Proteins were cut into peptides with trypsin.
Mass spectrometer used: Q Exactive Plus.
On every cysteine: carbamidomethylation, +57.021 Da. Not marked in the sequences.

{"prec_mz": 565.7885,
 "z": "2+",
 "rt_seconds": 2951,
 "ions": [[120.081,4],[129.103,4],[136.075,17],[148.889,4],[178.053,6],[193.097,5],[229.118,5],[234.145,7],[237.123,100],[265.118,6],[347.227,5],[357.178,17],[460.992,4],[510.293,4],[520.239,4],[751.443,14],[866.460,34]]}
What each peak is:
129.103 → y1-18
136.075 → imm. Y
229.118 → internal DL
234.145 → y2
237.123 → a2
265.118 → b2
347.227 → y3
357.178 → internal DLQ
510.293 → y4
520.239 → internal YDLQ
751.443 → y6
866.460 → y7
Peptide matches:
  TYDLQYLSK: secure
Share of listed intensity explained: 91%
Bond coverage: 5 of 8
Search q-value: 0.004
Observed mass: 1129.562 Da